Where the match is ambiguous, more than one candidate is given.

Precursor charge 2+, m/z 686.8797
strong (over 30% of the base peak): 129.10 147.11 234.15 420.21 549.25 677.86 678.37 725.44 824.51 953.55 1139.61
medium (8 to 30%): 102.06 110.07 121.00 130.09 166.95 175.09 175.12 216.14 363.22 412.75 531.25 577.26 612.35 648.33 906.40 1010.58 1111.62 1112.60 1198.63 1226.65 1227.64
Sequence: RVEQVLVEGESK [99%]
Modified residues: none
Elemental formula: C58H101N17O21
Calculated mass: 1371.7358 Da
Error: +6.6 ppm
Bond coverage: 7 of 11
Source protein: tRNA-2-methylthio-N(6)-dimethylallyladenosine synthase (miaB, A0A1M6BN26)
Position in protein: 386-397
Specificity: one end was not made by the enzyme
Order not fixed by the main ion series: R1-V5
Assigned peaks: 102.06 [imm E], 129.10 [y1-18], 130.09 [y1-17], 147.11 [y1], 216.14 [y2-18], 234.15 [y2], 363.22 [b6^2+], 412.75 [b7^2+], 420.21 [y4], 531.25 [y5-18], 549.25 [y5], 612.35 [b5], 648.33 [y6], 677.86 [precursor-18^2+], 678.37 [precursor-17^2+], 725.44 [b6], 824.51 [b7], 953.55 [b8], 1010.58 [b9], 1111.62 [a10], 1139.61 [b10], 1198.63 [y11-18], 1226.65 [b11]

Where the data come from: In terms of species, the sample is from Desulfofundulus sp. TPOSR. Recorded for this sample: strain: TPOSR (DSM 110707); genome: GCF_011393055.1; material: cells; treatment: methanol (20 mM) as electron donor; time: mid-exponential phase. The digest was prepared with trypsin. Mass spectrometer Orbitrap Exploris 480, fragmentation HCD.